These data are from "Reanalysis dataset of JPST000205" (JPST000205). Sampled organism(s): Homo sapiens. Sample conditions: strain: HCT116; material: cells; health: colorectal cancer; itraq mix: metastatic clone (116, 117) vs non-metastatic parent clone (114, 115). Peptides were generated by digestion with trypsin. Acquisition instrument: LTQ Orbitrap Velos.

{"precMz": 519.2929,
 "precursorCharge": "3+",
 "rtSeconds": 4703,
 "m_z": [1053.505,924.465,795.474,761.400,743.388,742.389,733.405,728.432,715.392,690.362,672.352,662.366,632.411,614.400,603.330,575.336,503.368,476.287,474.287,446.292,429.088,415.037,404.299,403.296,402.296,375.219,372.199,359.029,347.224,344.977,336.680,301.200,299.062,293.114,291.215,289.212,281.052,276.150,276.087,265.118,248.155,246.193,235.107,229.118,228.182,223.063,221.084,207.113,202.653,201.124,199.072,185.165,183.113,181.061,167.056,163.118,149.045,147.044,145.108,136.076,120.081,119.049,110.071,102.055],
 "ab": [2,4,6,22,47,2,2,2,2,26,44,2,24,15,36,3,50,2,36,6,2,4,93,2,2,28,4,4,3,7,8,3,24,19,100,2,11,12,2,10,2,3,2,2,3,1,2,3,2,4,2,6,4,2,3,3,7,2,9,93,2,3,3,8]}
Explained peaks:
y1	291.215
y2	404.299
y2(2+)	202.653
y3	503.368
y4	632.411
y5	795.474
b1	276.150
b2	375.219
b3	474.287
b4	603.330
b5	690.362
b6	761.400
b7	924.465
b8	1053.505
y4-H2O	614.400
b5-H2O	672.352
b6-H2O	743.388
a1	248.155
a2	347.224
a3	446.292
a4	575.336
a5	662.366
a6	733.405
int. VE-CO	201.124
int. AY-CO	207.113
int. VE	229.118
int. AY	235.107
int. YE-CO	265.118
int. YE	293.114
imm(E)	102.055
imm(Y)	136.076
whole tag	145.108
Top candidate: (itraq4)-MVVESAYEVIK(itraq4) - secure, 99%
Modified residues: an iTRAQ 4-plex tag on the N-terminus and an iTRAQ 4-plex tag on K11; Chemical formula: C65[13C]6H118N14[15N]2O20S; Calculated mass: 1554.8571 Da; Bonds covered: 10 of 10; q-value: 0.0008; Protein: L-lactate dehydrogenase B chain (LDHB, P07195); Organism: Homo sapiens; Observed mass: 1554.857 Da; Order not shown by the fragments: none